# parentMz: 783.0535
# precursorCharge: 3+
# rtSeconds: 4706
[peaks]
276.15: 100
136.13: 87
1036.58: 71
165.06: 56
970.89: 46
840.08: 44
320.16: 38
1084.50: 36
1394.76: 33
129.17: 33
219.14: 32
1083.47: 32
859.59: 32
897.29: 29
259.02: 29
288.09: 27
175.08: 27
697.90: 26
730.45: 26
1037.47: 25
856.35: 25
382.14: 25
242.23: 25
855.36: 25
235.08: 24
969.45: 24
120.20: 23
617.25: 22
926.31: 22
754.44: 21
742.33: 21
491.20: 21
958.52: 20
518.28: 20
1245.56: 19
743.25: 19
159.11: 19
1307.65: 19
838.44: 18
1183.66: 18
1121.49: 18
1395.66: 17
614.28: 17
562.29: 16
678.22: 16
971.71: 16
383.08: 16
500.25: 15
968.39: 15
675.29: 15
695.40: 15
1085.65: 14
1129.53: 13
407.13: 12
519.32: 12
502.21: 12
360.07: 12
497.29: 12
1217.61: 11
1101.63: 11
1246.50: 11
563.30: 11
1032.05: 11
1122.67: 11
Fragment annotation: 129.17 y1-H2O; 136.13 immonium Y; 276.15 b2; 407.13 b3; 518.28 y4; 695.40 b12²⁺; 697.90 y12²⁺; 730.45 y6; 754.44 y13²⁺; 840.08 y15²⁺; 859.59 y7; 958.52 y8; 970.89 y17²⁺; 1036.58 y18²⁺; 1307.65 y11; 1394.76 y12; 1395.66 y12 M+1
Putative peptide: FQMFDGNISGEYVELVTNRK
Match probability: 99%
Chemical formula: C104H159N27O33S | Monoisotopic mass: 2346.1314 Da | Error: +3.1 ppm | Protein's organism: Mus musculus | Measured neutral mass: 2346.139 Da | Order not fixed by the main ion series: F1-Q2, F4-D5, G6-N7, G10-Y12, L15-V16, T17-K20

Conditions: Material from Mus musculus was analysed. Experimental condition: strain: Swiss; material: embryonic cerebral cortex lysate; time: embryonic day 13.5; extract: Strep-Tactin pull-down, on-bead tryptic digest. Protease: trypsin. Precursors were fragmented using HCD; instrument: Orbitrap Fusion. MS2 resolution: low (0.5 m/z tolerance).